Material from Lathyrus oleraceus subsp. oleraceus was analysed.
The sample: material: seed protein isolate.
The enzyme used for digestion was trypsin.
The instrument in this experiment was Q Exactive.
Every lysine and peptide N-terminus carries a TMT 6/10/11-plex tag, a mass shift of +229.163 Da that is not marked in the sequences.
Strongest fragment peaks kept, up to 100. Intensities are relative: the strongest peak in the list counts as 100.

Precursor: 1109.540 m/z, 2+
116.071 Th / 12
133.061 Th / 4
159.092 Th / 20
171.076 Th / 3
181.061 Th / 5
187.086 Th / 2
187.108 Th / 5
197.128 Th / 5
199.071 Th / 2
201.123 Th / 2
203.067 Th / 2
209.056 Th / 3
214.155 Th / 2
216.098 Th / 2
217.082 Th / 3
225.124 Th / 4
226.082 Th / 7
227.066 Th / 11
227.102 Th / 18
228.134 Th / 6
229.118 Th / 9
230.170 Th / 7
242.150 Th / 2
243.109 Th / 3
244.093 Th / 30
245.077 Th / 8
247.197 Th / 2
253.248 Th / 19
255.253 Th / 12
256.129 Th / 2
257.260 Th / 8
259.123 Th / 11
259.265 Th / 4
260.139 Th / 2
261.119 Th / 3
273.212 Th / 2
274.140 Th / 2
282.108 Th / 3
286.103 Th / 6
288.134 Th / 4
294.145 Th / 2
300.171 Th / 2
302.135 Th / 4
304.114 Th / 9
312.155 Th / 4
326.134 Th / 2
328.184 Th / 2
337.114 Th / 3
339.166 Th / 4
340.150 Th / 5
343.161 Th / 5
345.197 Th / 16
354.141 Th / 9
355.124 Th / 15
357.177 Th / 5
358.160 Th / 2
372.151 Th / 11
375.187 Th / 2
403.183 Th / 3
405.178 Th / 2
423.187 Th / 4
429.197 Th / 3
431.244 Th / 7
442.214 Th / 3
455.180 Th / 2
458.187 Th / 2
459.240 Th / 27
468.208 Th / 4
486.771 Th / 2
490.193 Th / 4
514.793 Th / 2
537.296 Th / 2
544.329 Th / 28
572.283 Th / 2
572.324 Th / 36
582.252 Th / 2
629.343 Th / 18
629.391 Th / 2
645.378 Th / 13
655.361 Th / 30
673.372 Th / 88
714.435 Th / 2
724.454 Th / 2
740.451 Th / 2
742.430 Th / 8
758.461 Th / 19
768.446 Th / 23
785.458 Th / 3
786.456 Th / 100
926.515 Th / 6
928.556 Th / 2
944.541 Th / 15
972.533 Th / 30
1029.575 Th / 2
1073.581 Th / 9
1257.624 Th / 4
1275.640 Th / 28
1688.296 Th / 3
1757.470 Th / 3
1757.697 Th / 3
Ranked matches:
* DNLTLWTSDVQDQLDEP, probability 99%
Mods: only the fixed ones
Formula: C93[13C]4H149N22[15N]O36
Calculated mass: 2217.0640 Da
Intensity explained: 74%
Bonds covered: 9 of 16
Observed mass: 2217.065 Da
Identified fragments: y1 (116.071); imm W (159.092); int. LD-CO (201.123); int. SD (203.067); int. QL-CO (214.155); int. QD-CO (216.098); int. DE-CO (217.082); int. DE-H2O (227.066); y2-H2O (227.102); int. NL (228.134); int. LD (229.118); whole tag (230.170); int. QL (242.150); int. QD (244.093); int. DE (245.077); int. WT-CO (260.139); int. TSD-H2O (286.103); int. WT (288.134); int. LW (300.171); int. SDV (302.135); int. TSD (304.114); int. LDE-H2O (340.150); int. DVQ (343.161); b1 (345.197); int. DQL (357.177); int. LDE (358.160); int. QDQ (372.151); int. TSDV (403.183); a2 (431.244); b2-NH3 (442.214); int. DVQD (458.187); b2 (459.240); int. WTSD (490.193); a3 (544.329); b3 (572.324); a4 (645.378); b4-H2O (655.361); b4 (673.372); a5 (758.461); b5-H2O (768.446); b5 (786.456); a6 (944.541); b6 (972.533); b7 (1073.581); b9-H2O (1257.624); b9 (1275.640)